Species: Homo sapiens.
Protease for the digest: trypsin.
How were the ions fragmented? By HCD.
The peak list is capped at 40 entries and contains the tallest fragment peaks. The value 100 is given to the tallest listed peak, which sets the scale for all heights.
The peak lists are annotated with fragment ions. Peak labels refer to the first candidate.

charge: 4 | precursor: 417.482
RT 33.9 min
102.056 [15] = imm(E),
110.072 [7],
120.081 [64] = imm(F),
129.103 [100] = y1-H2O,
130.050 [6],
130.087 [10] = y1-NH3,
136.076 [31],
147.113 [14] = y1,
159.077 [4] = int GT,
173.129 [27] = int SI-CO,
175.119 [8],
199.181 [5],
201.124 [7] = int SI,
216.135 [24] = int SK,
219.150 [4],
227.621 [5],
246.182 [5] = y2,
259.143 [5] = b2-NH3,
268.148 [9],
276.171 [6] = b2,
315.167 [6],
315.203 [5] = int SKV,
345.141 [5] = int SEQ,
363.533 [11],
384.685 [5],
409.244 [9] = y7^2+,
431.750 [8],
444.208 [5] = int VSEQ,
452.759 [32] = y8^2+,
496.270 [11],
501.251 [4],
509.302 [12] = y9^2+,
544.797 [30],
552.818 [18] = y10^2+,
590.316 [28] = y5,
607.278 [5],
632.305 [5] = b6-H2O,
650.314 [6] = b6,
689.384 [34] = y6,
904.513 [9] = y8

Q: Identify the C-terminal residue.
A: K, that is, lysine.

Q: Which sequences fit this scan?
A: FKGTESISKVSEQVK (confident, 99%)

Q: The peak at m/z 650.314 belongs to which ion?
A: Peak m/z 650.314 -> b6: the first 6 residues (FKGTES), charge 1+.

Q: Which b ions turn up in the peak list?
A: b2 and b6.

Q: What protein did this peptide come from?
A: Peptidyl-prolyl cis-trans isomerase FKBP3 (FKBP3, Q00688), residues 72 to 86.